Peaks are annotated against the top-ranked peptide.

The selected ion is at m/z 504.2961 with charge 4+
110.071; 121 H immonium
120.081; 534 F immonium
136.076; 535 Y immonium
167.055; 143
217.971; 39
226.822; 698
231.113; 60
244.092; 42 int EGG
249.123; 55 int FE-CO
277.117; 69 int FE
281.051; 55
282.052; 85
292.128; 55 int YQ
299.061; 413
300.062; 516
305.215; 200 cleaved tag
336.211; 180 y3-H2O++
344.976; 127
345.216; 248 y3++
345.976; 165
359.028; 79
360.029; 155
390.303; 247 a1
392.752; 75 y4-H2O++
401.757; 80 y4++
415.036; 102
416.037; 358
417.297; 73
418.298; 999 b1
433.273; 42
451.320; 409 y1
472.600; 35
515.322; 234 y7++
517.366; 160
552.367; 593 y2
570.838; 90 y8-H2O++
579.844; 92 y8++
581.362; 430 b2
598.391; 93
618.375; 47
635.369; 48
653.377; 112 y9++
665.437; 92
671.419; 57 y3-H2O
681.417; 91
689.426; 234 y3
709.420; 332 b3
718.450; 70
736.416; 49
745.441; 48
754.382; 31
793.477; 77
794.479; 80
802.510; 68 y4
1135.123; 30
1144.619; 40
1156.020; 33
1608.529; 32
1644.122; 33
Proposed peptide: [+304.2071]-IYQFEGGLLHTK[+304.2071] - very high
Modifications: a TMTpro tag on the N-terminus and a TMTpro tag on K12
Formula: C82[13C]14H150N18[15N]4O24
Calculated mass: 2013.1544 Da
Backbone bonds with an ion: 9 of 11
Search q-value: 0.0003
Neutral mass: 2013.155 Da
Residues whose order the peaks leave open: G6-L8

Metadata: The proteins had been digested by trypsin. Run on Orbitrap Fusion Lumos.